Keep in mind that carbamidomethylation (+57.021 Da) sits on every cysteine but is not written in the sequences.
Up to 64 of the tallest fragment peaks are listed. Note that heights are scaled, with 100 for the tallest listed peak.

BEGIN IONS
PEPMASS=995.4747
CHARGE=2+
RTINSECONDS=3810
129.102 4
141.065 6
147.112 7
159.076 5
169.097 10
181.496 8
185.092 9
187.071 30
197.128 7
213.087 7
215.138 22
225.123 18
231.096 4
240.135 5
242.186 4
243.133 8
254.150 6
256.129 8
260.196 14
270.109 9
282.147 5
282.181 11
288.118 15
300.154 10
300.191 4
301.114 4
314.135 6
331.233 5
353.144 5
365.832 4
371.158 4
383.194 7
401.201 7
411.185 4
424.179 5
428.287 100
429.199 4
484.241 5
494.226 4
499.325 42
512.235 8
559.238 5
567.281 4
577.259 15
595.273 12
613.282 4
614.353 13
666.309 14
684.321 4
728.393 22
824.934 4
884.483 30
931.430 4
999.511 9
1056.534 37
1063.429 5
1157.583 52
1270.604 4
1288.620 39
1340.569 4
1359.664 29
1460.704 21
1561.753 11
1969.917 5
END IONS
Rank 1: ELGETTAMTGDGVNDAPALK 0.99
Calculated monoisotopic mass: 1988.9361 Da
Precursor mass error: -0.6 ppm
Bonds covered: 17 of 19
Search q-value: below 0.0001
Observed mass: 1988.935 Da
Residues the ladder does not order: E1-L2, G12-V13
Peak labels:
y4: 428.29
y12: 1157.58
y5: 499.33
y13: 1288.62
y11: 1056.53
int. GE: 187.07
y9: 884.48
y14: 1359.66
y7: 728.39
a2: 215.14
y15: 1460.70
b2-H2O: 225.12
int. GET: 288.12
y2: 260.20
y6: 614.35
int. PAL: 282.18
y16: 1561.75
b3: 300.15
int. AP: 169.10
y10: 999.51
int. GET-H2O: 270.11
b5-H2O: 512.24
b2: 243.13
int. ET-H2O: 213.09
y1: 147.11
a4: 401.20
int. TG-H2O: 141.07
y3: 331.23
int. APA: 240.14
int. TG: 159.08
b3-H2O: 282.15
int. ET: 231.10
b6-H2O: 613.28
b4: 429.20
y13-H2O: 1270.60
y2-H2O: 242.19
b7-H2O: 684.32
b4-H2O: 411.19
int. NDA: 301.11
y1-H2O: 129.10

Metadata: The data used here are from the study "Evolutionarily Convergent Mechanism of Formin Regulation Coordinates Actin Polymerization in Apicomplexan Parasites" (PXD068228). The sample comes from Toxoplasma gondii ME49. The peptides result from digestion with trypsin. The instrument in this experiment was Orbitrap Eclipse.